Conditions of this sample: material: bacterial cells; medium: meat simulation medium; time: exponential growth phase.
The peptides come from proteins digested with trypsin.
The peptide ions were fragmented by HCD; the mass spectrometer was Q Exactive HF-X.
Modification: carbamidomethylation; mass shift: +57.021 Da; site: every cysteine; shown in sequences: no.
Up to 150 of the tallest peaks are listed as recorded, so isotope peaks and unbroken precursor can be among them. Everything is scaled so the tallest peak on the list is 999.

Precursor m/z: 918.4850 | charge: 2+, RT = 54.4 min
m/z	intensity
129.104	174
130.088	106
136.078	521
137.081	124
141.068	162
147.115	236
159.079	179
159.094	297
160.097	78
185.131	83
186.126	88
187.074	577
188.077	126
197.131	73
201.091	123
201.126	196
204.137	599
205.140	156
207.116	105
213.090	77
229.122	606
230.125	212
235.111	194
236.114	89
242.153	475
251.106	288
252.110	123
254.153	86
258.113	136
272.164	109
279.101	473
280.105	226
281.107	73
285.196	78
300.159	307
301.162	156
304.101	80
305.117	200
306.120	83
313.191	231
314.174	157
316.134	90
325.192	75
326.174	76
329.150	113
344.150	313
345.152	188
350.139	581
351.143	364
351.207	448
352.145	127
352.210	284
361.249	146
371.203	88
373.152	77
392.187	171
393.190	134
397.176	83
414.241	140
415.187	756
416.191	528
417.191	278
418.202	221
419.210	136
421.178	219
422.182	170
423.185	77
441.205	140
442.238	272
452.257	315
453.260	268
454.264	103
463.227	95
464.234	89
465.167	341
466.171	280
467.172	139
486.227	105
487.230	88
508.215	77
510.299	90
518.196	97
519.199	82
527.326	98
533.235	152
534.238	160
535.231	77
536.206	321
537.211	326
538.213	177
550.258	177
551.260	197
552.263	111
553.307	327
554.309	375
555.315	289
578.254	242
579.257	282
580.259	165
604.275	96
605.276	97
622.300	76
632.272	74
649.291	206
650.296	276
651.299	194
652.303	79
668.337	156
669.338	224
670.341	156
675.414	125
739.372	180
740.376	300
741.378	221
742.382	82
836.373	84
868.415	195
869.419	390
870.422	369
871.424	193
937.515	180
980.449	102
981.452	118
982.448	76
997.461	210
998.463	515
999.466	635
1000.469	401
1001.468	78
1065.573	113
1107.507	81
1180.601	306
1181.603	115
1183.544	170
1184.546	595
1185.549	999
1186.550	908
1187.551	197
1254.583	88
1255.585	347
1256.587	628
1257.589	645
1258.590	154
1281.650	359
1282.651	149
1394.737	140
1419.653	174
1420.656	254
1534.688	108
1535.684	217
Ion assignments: {"147.115": "y1", "361.249": "y3", "675.414": "y6", "937.515": "y8", "1065.573": "y9", "1180.601": "y10", "1281.650": "y11", "1394.737": "y12", "242.153": "b3", "313.191": "b4", "442.238": "b5", "129.104": "y1-H2O", "130.088": "y1-NH3", "285.196": "a4", "414.241": "a5", "1181.603": "y10 M+1", "1282.651": "y11 M+1"}
Best candidate: GALAELTN(+0.98)QFDSNLTIK - probable, 90%
PTMs: deamidation on N8
Molecular formula: C80H130N20O29
Theoretical neutral mass: 1834.9313 Da
Precursor mass error: +13.2 ppm
Intensity explained: 10%
Bond coverage: 10 of 16
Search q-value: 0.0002
Protein match: Large ribosomal subunit protein uL6 (rplF, A0A1D2LJB4)
Protein positions: 29-45
Organism: Brochothrix thermosphacta